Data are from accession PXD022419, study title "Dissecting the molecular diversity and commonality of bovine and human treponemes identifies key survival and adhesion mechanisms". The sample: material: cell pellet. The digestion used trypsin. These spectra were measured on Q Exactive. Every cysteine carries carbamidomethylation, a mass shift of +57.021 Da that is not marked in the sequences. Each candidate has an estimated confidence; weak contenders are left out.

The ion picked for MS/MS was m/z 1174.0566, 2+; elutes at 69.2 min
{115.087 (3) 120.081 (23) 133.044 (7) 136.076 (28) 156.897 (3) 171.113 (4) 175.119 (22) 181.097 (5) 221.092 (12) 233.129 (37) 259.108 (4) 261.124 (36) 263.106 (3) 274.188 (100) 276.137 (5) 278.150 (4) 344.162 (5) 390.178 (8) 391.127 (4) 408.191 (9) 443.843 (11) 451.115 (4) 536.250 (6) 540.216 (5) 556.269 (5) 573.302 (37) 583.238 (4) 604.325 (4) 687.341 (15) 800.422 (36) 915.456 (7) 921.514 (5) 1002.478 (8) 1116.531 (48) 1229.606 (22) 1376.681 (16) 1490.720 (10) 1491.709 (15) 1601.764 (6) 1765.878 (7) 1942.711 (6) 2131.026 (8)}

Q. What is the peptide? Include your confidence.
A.
* YGTPYFQNFINSDLNPSDVR | 0.99

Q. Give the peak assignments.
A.
ion	m/z
y1	175.12
y2	274.19
y5	573.30
y6	687.34
y7	800.42
y8	915.46
y9	1002.48
y10	1116.53
y11	1229.61
y12	1376.68
y13	1490.72
y15	1765.88
b2	221.09
y5-NH3	556.27
y14-NH3	1601.76
PY-CO internal	233.13
PY internal	261.12
FQ internal	276.14
FQN internal	390.18
PYF internal	408.19
PYFQ internal	536.25
Imm-F	120.08
Imm-Y	136.08

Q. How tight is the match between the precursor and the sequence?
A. Computed m/z 1174.0531, giving +3.0 ppm error.

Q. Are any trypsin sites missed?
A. None present.

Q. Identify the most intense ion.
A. m/z 274.188, ion y2, the last 2 residues (VR), charge 1+.

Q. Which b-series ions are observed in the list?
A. b2.